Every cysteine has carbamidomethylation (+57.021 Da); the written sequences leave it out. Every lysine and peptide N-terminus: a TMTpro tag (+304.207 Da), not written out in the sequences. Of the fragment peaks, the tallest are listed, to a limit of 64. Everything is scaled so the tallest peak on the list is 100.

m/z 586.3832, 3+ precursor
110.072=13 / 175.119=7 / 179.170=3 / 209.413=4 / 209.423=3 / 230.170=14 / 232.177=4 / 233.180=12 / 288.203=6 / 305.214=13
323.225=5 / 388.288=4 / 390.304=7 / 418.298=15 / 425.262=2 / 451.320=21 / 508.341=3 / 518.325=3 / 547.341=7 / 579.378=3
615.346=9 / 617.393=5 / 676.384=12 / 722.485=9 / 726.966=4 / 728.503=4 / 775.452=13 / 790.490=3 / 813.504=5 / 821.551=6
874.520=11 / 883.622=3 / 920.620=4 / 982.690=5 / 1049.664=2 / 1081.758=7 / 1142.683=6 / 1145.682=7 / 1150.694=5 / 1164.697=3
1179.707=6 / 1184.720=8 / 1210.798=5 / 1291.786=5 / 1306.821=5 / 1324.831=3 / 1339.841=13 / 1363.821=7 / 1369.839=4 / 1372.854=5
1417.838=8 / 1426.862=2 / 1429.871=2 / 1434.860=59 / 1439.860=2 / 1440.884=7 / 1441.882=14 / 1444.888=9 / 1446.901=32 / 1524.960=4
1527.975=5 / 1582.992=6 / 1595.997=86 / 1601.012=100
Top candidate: IEEVVKK (prob. 50%); or LEEVVKK (prob. 50%)
Neutral mass: 1756.128 Da
Ions assigned under the best match: 305.214 [tag ion], 390.304 [a1+], 418.298 [b1+], 451.320 [y1+], 547.341 [b2+], 676.384 [b3+], 775.452 [b4+], 874.520 [b5+], 883.622 [y2+], 982.690 [y3+], 1081.758 [y4+], 1210.798 [y5+], 1306.821 [b6+], 1339.841 [y6+]

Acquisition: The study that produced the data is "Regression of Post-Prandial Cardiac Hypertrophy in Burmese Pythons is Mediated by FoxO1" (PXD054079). Sample organism: Python bivittatus. Recorded for this sample: material: heart ventricle tissue; mixed: pooled feeding timepoints (TMT multiplex). The peptides result from digestion with trypsin. Instrument: Q Exactive HF-X. Multiply charged fragments may be listed at their singly charged m/z, since the data were charge-deconvoluted.